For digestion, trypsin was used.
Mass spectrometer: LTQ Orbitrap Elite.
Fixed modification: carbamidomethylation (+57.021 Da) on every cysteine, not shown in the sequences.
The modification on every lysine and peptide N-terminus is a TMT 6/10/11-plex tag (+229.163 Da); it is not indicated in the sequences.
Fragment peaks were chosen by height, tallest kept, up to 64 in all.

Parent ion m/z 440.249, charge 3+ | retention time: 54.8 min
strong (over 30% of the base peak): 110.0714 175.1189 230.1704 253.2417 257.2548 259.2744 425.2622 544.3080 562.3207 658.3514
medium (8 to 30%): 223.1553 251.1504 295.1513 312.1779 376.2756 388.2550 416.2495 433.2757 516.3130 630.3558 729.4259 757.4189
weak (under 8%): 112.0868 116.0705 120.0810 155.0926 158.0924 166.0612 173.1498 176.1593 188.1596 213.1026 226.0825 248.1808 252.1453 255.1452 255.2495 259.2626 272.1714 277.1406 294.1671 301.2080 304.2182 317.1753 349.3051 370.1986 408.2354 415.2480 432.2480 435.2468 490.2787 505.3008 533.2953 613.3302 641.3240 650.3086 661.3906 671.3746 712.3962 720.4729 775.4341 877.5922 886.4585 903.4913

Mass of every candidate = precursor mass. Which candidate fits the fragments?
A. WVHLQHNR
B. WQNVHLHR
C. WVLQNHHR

Best fit: B
The number of matched b and y ions is 3 for A, 11 for B and 4 for C.

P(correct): 0.99
Peak labels: {"H immonium": 110.07, "R-NH3 immonium": 112.09, "y1-NH3+": 158.09, "y1+": 175.12, "int HL-CO": 223.16, "whole tag": 230.17, "int HL": 251.15, "y2-H2O+": 294.17, "y2-NH3+": 295.15, "y2+": 312.18, "a1+": 388.26, "y3-NH3+": 408.24, "b1+": 416.25, "y3+": 425.26, "a2+": 516.31, "b2+": 544.31, "y4+": 562.32, "a3+": 630.36, "b3-NH3+": 641.32, "b3+": 658.35, "y5+": 661.39, "a4+": 729.43, "b4+": 757.42, "y6+": 775.43, "y7-NH3+": 886.46, "y7+": 903.49}